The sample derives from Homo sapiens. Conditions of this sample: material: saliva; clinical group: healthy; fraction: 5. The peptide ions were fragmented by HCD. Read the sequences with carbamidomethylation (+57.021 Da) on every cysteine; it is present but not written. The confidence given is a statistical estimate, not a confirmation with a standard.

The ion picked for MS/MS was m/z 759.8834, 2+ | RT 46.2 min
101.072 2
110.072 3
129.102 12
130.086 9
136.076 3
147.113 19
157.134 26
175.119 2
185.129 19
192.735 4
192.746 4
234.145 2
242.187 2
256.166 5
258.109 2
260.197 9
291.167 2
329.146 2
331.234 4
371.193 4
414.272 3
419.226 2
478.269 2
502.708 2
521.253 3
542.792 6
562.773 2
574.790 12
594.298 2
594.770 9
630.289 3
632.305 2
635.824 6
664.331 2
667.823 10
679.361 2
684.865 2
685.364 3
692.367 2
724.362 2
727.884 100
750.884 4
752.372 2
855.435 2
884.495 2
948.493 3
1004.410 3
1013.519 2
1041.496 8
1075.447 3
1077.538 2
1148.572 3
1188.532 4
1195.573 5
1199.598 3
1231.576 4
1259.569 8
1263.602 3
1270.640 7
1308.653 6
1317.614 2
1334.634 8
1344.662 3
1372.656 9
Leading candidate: AIADAEQRGEM(ox)ALK [very high, 99%]
Molecular formula: C62H107N19O23S
Mass error: +1.0 ppm
Explained intensity: 89%
Bond coverage: 11 of 13
Order taken from the database: Q7-R8, G9-E10
Marked peaks:
immonium Q: 101.072
y1-H2O: 129.102
y1-NH3: 130.086
y1: 147.113
a2: 157.134
b2: 185.129
y2-H2O: 242.187
b3: 256.166
internal EQ: 258.109
y2: 260.197
internal AEQ: 329.146
y3: 331.234
b4: 371.193
y4-CH4SO: 414.272
y4: 478.269
b10^2: 521.253
y10-CH4SO^2: 542.792
y10^2: 574.790
b11^2: 594.770
b12^2: 630.289
y11^2: 632.305
y12-CH4SO^2: 635.824
y6: 664.331
y12^2: 667.823
y13-CH4SO^2: 692.367
y13^2: 724.362
p-CH4SO^2: 727.884
p-H2O^2: 750.884
b8: 855.435
y8-CH4SO: 884.495
y8: 948.493
b10: 1041.496
y9: 1077.538
y10: 1148.572
b11: 1188.532
b12-CH4SO: 1195.573
y11-CH4SO: 1199.598
a12: 1231.576
b12: 1259.569
y11: 1263.602
y12-CH4SO: 1270.640
b13-CH4SO: 1308.653
y12-NH3: 1317.614
y12: 1334.634
a13: 1344.662
b13: 1372.656